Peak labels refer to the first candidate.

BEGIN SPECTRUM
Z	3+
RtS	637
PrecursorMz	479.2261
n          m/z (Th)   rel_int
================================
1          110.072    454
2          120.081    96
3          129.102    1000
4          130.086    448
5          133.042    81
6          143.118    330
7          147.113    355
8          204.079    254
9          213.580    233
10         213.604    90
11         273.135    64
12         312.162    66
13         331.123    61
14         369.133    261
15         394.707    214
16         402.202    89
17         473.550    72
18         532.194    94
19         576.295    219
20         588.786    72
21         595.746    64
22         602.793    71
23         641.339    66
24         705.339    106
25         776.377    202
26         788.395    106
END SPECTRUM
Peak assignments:
ion	m/z
immonium H	110.072
y1-H2O	129.102
y1-NH3	130.086
a1	133.042
y1	147.113
a2	204.079
int. SEN	331.123
b3	369.133
y10 3+	402.202
precursor-NH3 3+	473.550
b4	532.194
y5	576.295
b10 2+	595.746
y10 2+	602.793
y6	705.339
y7	776.377
What it could be:
1. C(cam)AHYKAESENVK - firm, 99%
PTMs: carbamidomethylation on C1
Molecular formula: C60H94N18O21S
Matched intensity: 74%
Species: Dreissena polymorpha
Residues whose order the peaks leave open: C1-A2, S8-N10

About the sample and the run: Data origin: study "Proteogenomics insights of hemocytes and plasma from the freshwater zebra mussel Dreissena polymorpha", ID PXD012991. The sample comes from Dreissena polymorpha. The peptides come from proteins digested with trypsin. The spectra were recorded on Q Exactive.